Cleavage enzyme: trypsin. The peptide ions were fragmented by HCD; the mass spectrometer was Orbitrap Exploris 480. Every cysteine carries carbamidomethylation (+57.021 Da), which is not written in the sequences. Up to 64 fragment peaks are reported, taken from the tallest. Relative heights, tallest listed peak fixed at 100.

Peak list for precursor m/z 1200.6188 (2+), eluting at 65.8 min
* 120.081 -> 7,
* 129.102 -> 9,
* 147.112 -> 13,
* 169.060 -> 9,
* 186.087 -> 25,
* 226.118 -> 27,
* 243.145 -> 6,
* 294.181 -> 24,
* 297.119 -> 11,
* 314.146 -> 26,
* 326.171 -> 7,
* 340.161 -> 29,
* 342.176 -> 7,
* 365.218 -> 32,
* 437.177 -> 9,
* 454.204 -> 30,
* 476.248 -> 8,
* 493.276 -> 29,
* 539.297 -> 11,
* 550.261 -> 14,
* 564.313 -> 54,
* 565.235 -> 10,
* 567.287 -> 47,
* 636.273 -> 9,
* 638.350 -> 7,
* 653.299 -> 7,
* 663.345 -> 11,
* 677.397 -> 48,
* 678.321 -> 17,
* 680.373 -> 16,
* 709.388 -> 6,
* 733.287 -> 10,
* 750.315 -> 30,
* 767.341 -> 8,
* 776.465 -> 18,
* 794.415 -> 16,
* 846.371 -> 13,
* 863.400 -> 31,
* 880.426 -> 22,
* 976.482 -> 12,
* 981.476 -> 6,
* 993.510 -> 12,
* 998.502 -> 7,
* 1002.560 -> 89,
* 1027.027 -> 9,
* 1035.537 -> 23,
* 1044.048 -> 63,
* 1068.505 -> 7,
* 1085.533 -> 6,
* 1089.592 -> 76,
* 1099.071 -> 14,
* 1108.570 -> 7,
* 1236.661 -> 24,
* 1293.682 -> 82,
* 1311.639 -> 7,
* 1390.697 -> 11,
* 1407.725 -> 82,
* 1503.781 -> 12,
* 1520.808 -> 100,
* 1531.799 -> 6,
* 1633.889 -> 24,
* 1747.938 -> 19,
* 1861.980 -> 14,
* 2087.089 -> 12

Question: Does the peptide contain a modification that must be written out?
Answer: The answer is no.

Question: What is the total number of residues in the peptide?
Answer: Number of residues: 22.

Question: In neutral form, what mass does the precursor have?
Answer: From (m/z − 1.00728) × 2 we get 2399.223 Da.

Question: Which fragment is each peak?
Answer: 1520.81 -> y14 | 1002.56 -> y9 | 1293.68 -> y12 | 1407.73 -> y13 | 1089.59 -> y10 | 1044.05 -> y19^2 | 564.31 -> y5 | 677.40 -> y6 | 567.29 -> int(PQNNI) | 365.22 -> y3 | 863.40 -> b8-NH3 | 750.32 -> b7-NH3 | 454.20 -> int(PQNN) | 493.28 -> y4 | 340.16 -> int(PQN) | 226.12 -> int(QP) | 314.15 -> b3 | 186.09 -> b2 | 294.18 -> y2 | 1633.89 -> y15 | 1236.66 -> y11 | 1035.54 -> y19-NH3^2 | 880.43 -> b8 | 1747.94 -> y16 | 776.47 -> y7 | 680.37 -> int(PQNNIL) | 1861.98 -> y17 | 1099.07 -> y20-H2O^2 | 147.11 -> y1 | 1503.78 -> y14-NH3 | 993.51 -> b9 | 976.48 -> b9-NH3 | 2087.09 -> y19 | 297.12 -> b3-NH3 | 1390.70 -> y13-NH3 | 169.06 -> b2-NH3 | 636.27 -> b6-NH3 | 129.10 -> y1-H2O | 476.25 -> y4-NH3 | 767.34 -> b7 | 326.17 -> int(PEV) | 342.18 -> int(NNI) | 653.30 -> b6 | 120.08 -> immonium F | 1311.64 -> b12 | 638.35 -> int(PEVLAQ)

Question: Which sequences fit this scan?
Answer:
1. GQQPQNNILNGFSPEVLAQAFK (confidence 0.99)

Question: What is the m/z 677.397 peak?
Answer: At m/z 677.397 the ion is y6, which denotes the last 6 residues (LAQAFK), charge 1+.

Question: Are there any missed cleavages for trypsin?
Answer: It has none.

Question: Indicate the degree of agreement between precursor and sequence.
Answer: Error in ppm: -0.1 (calculated m/z 1200.6190).

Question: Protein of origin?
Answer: Cruciferin BnC2 (BnC2, P33524, Brassica napus), residues 241 to 262; the same sequence is also encoded elsewhere (other genes: 3).